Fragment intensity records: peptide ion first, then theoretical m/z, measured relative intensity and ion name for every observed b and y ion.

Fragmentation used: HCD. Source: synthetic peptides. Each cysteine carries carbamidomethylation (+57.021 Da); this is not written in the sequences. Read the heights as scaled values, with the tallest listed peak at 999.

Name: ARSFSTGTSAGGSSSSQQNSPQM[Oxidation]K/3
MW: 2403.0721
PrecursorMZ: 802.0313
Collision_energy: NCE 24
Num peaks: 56
147.113 107 y_1
228.146 19 b_2
294.148 177 y_2
422.207 34 y_3
424.700 68 y_7^2+
448.217 17 b_9^2+
462.246 44 b_4
488.729 41 y_8^2+
512.246 69 b_11^2+
519.260 999 y_4
532.245 124 y_9^2+
540.757 85 b_12^2+
549.278 59 b_5
575.761 179 y_10^2+
584.273 145 b_13^2+
606.292 420 y_5
619.278 161 y_11^2+
627.789 66 b_14^2+
650.326 85 b_6
662.794 139 y_12^2+
671.305 44 b_15^2+
691.304 76 y_13^2+
707.347 59 b_7
714.821 52 b_16^2+
719.815 90 y_14^2+
720.334 360 y_6
755.334 34 y_15^2+
778.850 93 b_17^2+
798.850 22 y_16^2+
808.395 137 b_8
842.880 215 b_18^2+
848.393 293 y_7
877.884 32 y_18^2+
895.427 139 b_9
899.901 180 b_19^2+
943.417 506 b_20^2+
966.464 278 b_10
971.924 14 y_20^2+
976.452 144 y_8
991.944 17 b_21^2+
1023.485 161 b_11
1055.973 56 b_22^2+
1063.484 219 y_9
1080.507 136 b_12
1129.491 73 b_23^2+
1150.516 206 y_10
1167.539 164 b_13
1237.548 131 y_11
1254.571 123 b_14
1324.580 39 y_12
1341.603 84 b_15
1381.601 29 y_13
1428.635 76 b_16
1438.623 80 y_14
1509.660 18 y_15
1556.694 70 b_17

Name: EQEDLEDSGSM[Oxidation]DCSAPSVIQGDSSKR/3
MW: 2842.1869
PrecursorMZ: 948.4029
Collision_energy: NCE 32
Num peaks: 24
175.119 187 y_1
303.214 36 y_2
389.196 22 y_7^2+
390.246 45 y_3
445.738 67 y_8^2+
477.278 296 y_4
495.272 19 y_9^2+
538.788 20 y_10^2+
587.315 353 y_11^2+
592.305 41 y_5
622.833 34 y_12^2+
649.326 378 y_6
746.365 40 y_14^2+
777.385 482 y_7
803.878 48 y_15^2+
890.469 479 y_8
920.912 31 y_17^2+
989.537 104 y_9
1076.569 130 y_10
1173.622 999 y_11
1244.659 158 y_12
1331.691 142 y_13
1491.722 72 y_14
1606.749 62 y_15

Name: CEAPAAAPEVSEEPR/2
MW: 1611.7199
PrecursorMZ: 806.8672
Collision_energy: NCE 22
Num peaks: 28
175.119 6 y_1
272.172 93 y_2
290.081 300 b_2
361.118 999 b_3
401.214 37 y_3
458.170 30 b_4
529.208 126 b_5
530.257 11 y_4
600.245 344 b_6
617.289 132 y_5
626.812 763 y_12^2+
662.331 494 y_13^2+
671.282 679 b_7
716.357 27 y_6
768.334 9 b_8
845.400 12 y_7
897.377 20 b_9
942.453 952 y_8
996.445 80 b_10
1013.490 444 y_9
1083.478 14 b_11
1084.527 180 y_10
1155.564 60 y_11
1212.520 16 b_12
1252.617 920 y_12
1323.654 103 y_13
1341.563 30 b_13
1452.697 6 y_14

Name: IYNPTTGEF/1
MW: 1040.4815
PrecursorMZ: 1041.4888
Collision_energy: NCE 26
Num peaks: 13
277.155 28 b_2
352.150 6 y_3
391.198 128 b_3
453.198 51 y_4
488.250 21 b_4
554.246 23 y_5
589.298 63 b_5
651.298 999 y_6
690.346 83 b_6
747.367 80 b_7
765.341 258 y_7
876.410 176 b_8
928.405 14 y_8

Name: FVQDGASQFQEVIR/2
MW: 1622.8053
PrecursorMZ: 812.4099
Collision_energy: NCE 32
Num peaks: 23
175.119 348 y_1
247.144 322 b_2
288.203 218 y_2
375.203 145 b_3
387.271 214 y_3
490.230 96 b_4
503.769 16 y_8^2+
516.314 222 y_4
547.251 24 b_5
618.288 37 b_6
644.373 329 y_5
689.341 38 y_12^2+
705.320 12 b_7
791.441 576 y_6
833.379 12 b_8
919.500 333 y_7
1006.532 999 y_8
1077.569 236 y_9
1134.590 773 y_10
1237.548 7 b_11
1249.617 837 y_11
1377.676 406 y_12
1476.744 15 y_13

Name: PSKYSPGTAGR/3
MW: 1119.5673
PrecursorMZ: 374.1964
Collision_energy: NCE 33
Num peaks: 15
157.097 77 b_3^2+
175.119 999 y_1
185.092 41 b_2
232.140 89 y_2
279.653 120 y_6^2+
303.178 199 y_3
313.187 49 b_3
404.225 208 y_4
461.247 426 y_5
476.250 39 b_4
558.299 241 y_6
563.282 54 b_5
645.331 105 y_7
717.357 25 b_7
808.395 129 y_8

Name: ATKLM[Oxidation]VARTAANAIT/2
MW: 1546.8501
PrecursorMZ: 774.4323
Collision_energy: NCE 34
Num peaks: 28
120.066 51 y_1
173.092 90 b_2
233.150 127 y_2
301.187 106 b_3
414.271 310 b_4
444.260 52 b_8^2+
494.283 14 y_10^2+
494.784 66 b_9^2+
530.303 198 b_10^2+
561.307 85 b_5
565.821 282 b_11^2+
622.843 999 b_12^2+
658.361 709 b_13^2+
660.375 80 b_6
688.390 36 y_13^2+
714.903 53 b_14^2+
731.412 29 b_7
817.453 64 y_8
887.513 43 b_8
888.490 141 y_9
987.558 213 y_10
988.561 74 b_9
1059.598 47 b_10
1130.635 89 b_11
1134.594 106 y_11
1244.678 77 b_12
1247.678 89 y_12
1315.715 205 b_13

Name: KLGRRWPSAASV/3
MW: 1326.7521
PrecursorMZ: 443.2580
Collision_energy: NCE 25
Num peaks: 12
118.086 298 y_1
205.118 246 y_2
242.186 2 b_2
276.155 6 y_3
399.248 3 b_6^2+
447.775 3 b_7^2+
491.291 4 b_8^2+
526.809 62 b_9^2+
543.794 21 y_10^2+
562.328 651 b_10^2+
600.336 80 y_11^2+
605.844 999 b_11^2+